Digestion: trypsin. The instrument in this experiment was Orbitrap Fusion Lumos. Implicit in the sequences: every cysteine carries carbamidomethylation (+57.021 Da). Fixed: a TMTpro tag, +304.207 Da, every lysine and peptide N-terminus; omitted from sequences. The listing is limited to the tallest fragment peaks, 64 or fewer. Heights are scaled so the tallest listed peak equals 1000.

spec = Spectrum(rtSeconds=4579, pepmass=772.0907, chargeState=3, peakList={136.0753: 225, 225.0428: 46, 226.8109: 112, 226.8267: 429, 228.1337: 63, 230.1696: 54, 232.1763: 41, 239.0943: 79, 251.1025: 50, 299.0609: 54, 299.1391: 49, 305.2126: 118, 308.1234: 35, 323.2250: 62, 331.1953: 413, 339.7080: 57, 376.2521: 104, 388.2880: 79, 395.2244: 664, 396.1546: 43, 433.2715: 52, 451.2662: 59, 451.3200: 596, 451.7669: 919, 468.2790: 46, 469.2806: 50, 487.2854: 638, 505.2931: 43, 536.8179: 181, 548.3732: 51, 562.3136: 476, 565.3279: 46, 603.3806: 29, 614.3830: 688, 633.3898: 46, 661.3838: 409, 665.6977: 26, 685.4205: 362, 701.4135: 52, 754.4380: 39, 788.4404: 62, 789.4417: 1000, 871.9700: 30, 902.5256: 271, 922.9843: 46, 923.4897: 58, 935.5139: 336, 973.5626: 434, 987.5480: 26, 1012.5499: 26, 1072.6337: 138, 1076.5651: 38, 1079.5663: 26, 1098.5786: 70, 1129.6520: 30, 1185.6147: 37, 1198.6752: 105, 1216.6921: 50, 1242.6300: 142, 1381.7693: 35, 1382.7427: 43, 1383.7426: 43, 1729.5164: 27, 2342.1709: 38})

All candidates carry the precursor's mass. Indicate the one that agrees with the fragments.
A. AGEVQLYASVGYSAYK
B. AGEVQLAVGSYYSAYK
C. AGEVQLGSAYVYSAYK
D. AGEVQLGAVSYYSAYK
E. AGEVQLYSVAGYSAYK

Option: B; peptide: AGEVQLAVGSYYSAYK. Totals of matched b and y ions: 10 for A, 17 for B, 10 for C, 14 for D and 10 for E.

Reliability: 99%
Peak labels:
136.0753 → imm Y
228.1337 → internal-VQ
251.1025 → internal-SY
305.2126 → whole tag
308.1234 → internal-GSY
376.2521 → b1
433.2715 → b2
451.3200 → y1
562.3136 → b3
614.3830 → y2
633.3898 → a4
661.3838 → b4
685.4205 → y3
754.4380 → y4-H2O
789.4417 → b5
902.5256 → b6
935.5139 → y5
973.5626 → b7
1072.6337 → b8
1098.5786 → y6
1129.6520 → b9
1185.6147 → y7
1198.6752 → b10-H2O
1216.6921 → b10
1242.6300 → y8